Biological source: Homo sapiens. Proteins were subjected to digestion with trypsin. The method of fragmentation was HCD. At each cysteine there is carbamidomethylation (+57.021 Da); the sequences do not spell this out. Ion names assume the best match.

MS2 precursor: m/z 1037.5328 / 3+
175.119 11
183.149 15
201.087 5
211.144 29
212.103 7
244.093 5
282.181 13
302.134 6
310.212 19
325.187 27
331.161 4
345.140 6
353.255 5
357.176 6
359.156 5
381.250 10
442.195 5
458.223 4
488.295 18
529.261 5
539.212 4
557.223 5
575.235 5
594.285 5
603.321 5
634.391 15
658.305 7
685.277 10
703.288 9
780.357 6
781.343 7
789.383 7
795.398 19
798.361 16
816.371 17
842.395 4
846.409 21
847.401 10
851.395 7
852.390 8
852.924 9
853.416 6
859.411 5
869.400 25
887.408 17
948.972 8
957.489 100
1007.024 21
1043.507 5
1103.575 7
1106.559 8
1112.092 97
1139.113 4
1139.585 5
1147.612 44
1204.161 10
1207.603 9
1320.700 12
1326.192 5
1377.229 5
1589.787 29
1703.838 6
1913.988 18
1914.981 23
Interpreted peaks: 175.12 [y1]; 183.15 [internal-PI-28]; 201.09 [internal-AE]; 211.14 [internal-PI]; 212.10 [b3-18]; 244.09 [internal-DQ]; 282.18 [internal-LAP]; 302.13 [internal-TAE]; 310.21 [internal-PIV]; 325.19 [internal-PLN]; 331.16 [a4]; 345.14 [internal-TDQ]; 357.18 [internal-DQL]; 359.16 [b4]; 381.25 [internal-APIV]; 442.20 [b5-18]; 458.22 [internal-TDQL]; 488.30 [y4]; 557.22 [b6-18]; 575.24 [b6]; 594.29 [internal-PLNPGD]; 603.32 [y5]; 634.39 [internal-PIVPLN]; 685.28 [b7-18]; 703.29 [b7]; 789.38 [y7]; 795.40 [y15^2]; 798.36 [b8-18]; 816.37 [b8]; 846.41 [y8]; 859.41 [a9]; 869.40 [b9-18]; 887.41 [b9]; 948.97 [y18-17^2]; 957.49 [y18^2]; 1007.02 [y19^2]; 1103.58 [y21-17^2]; 1106.56 [y10]; 1112.09 [y21^2]; 1139.11 [y22-17^2]; 1147.61 [y22^2]; 1204.16 [y23^2]; 1207.60 [y11]; 1320.70 [y12]; 1589.79 [y15]; 1703.84 [y16]; 1913.99 [y18]; 1914.98 [y18 M+1]
Possible peptides: {"GTAETDQLAPIVPLNPGDLTFLGGEDGQKR isolated at M+1": "fairly confident"}
Modifications: none
Formula: C135H217N37O47
Calculated mass: 3108.5728 Da
Species: Homo sapiens